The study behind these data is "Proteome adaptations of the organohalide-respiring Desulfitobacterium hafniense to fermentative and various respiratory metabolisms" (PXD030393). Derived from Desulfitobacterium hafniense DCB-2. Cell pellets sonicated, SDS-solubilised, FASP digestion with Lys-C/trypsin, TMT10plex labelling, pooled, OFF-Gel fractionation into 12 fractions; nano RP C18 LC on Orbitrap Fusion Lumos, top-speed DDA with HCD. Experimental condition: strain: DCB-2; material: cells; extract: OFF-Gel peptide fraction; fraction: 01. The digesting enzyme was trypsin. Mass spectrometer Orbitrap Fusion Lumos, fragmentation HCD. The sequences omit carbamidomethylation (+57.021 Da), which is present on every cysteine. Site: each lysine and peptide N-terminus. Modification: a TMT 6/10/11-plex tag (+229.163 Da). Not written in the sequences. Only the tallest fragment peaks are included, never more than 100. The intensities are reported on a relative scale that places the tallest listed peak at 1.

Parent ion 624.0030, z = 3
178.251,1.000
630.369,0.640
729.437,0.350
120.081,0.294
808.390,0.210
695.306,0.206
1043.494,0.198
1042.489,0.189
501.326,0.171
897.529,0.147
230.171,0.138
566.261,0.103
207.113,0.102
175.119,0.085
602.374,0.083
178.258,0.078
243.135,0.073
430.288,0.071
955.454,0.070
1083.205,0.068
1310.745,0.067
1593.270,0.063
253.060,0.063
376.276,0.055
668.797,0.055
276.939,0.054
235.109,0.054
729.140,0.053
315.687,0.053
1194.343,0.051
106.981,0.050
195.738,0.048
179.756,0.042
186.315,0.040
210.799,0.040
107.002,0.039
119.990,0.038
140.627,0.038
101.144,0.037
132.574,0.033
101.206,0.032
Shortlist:
* SIAEVVSFLEEM(+31.99)VR, 90%
Theoretical neutral mass: 1868.9757 Da; Explained intensity: 60%; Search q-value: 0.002; From protein: Aspartyl/glutamyl-tRNA(Asn/Gln) amidotransferase subunit B (gatB, B8FP47); Protein's organism: Desulfitobacterium hafniense; Precursor neutral mass: 1868.987 Da
Peak labels: imm F at 120.081, y1+ at 175.119, int. SF-CO at 207.113, intact tag at 230.171, int. SF at 235.109, int. LE at 243.135, b2+ at 430.288, b3+ at 501.326, y4+ at 566.261, a4+ at 602.374, b4+ at 630.369, y5+ at 695.306, b5+ at 729.437, y6+ at 808.390, b7-H2O+ at 897.529, y7+ at 955.454, y8+ at 1042.489, y8+ iso1 at 1043.494